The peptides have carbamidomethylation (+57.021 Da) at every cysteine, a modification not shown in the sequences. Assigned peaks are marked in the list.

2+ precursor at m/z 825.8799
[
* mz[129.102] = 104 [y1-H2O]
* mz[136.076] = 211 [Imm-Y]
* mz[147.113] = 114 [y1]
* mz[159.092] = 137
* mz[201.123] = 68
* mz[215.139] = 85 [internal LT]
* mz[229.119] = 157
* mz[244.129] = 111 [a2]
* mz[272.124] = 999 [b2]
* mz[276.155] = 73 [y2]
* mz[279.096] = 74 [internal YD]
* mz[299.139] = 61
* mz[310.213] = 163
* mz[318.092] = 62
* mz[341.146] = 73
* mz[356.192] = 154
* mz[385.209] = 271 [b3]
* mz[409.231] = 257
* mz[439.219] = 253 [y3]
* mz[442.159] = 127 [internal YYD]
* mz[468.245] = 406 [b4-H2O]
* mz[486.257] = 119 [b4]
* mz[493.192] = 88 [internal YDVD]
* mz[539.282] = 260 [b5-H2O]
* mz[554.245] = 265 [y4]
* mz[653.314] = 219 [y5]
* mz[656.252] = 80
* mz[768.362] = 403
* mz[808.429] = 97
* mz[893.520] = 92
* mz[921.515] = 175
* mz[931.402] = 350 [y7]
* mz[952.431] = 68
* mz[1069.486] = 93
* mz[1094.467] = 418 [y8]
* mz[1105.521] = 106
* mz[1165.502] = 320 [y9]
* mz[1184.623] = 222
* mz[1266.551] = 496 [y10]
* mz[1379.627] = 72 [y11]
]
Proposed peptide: [Carbamyl]-DLLTAYYDVDYEK
Probability: 85%
Molecular formula: C75H107N15O27
Intensity explained: 69%
Protein: Protein disulfide-isomerase A3 (Pdia3, P11598)
Protein positions: 259-271
Taxon: Rattus norvegicus
Neutral mass: 1649.745 Da
Residues whose order the peaks leave open: D1-L2, Y7-D8

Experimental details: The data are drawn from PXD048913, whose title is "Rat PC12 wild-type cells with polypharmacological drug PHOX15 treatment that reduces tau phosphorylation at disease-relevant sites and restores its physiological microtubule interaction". Source species: Rattus norvegicus. The protease used was trypsin. Acquisition was done on Q Exactive.